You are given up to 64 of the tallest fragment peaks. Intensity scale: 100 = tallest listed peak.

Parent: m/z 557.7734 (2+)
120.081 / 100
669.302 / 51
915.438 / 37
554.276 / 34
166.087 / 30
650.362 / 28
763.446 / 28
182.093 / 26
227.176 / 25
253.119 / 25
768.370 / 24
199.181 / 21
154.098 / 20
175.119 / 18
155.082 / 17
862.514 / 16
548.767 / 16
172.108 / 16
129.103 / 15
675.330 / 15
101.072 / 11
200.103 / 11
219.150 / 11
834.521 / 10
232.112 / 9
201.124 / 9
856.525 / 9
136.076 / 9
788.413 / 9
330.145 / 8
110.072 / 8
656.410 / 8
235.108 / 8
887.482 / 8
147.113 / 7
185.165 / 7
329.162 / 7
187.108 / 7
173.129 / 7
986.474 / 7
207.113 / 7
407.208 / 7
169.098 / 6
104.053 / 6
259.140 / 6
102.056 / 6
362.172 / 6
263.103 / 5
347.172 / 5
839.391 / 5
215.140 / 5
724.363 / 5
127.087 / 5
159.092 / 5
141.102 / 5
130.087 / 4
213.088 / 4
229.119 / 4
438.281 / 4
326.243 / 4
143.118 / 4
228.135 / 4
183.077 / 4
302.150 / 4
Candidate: QAFVDFMTR
Confidence: near certain
Precursor mass error: +4.1 ppm; Explained intensity: 48%; Backbone bonds with an ion: 7 of 8; From protein: Alpha-actinin-1-like (LOC116297027, A0A6P8HXB0); Protein positions: 798-806; Order taken from the database: M7-T8
Peak labels: {"y1": 175.119, "y3": 407.208, "y4": 554.276, "y5": 669.302, "y6": 768.370, "y7": 915.438, "y8": 986.474, "b2": 200.103, "b3": 347.172, "y2-NH3": 259.140, "b2-H2O": 182.093, "b2-NH3": 183.077, "b3-H2O": 329.162, "b3-NH3": 330.145, "a1": 101.072, "a2": 172.108, "prec-H2O^2+": 548.767, "internal DF-CO": 235.108, "internal DF": 263.103, "internal FVD": 362.172, "M immonium": 104.053, "F immonium": 120.081}

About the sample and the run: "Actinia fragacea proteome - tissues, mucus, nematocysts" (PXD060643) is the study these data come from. Species: Actinia fragacea. SDT lysis with sonication (tissues homogenised), FASP with trypsin digestion, C18 desalting; nano-LC-MS/MS on PepMap C18 column, Q Exactive HF, positive mode, data-dependent top-15 acquisition. Sample conditions: extract: SDT buffer protein extract, trypsin digest. The peptides result from digestion with trypsin. Note that the data were acquired on Q Exactive HF with HCD fragmentation.